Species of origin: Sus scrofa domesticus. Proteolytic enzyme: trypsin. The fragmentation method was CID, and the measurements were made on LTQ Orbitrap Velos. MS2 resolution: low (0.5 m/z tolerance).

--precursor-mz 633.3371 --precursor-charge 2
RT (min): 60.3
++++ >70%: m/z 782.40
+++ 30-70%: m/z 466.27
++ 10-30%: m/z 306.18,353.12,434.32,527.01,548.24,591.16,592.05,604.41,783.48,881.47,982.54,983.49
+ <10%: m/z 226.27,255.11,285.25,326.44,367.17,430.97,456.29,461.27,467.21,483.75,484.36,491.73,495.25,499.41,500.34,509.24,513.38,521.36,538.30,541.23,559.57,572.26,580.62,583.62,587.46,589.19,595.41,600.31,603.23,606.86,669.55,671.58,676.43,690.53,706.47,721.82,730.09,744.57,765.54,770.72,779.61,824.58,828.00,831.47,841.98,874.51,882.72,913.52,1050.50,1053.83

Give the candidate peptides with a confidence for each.
GLITVFNSQMR - very strong, 99%

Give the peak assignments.
782.40 = y6, 466.27 = b5-H2O, 982.54 = y8, 783.48 = y6 isotope, 881.47 = y7, 548.24 = y9^2, 983.49 = y8 isotope, 434.32 = y3, 306.18 = y2, 467.21 = b5-H2O isotope, 367.17 = b4-H2O, 491.73 = y8^2, 484.36 = b5, 521.36 = y4

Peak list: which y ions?
y2, y3, y4, y6, y7, y8 and y9.

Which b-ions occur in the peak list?
b5.

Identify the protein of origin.
WD repeat domain 64 (A0A8D2A813), residues 153 to 163 (other genes whose proteins hold it: 3).

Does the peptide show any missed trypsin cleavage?
It has none.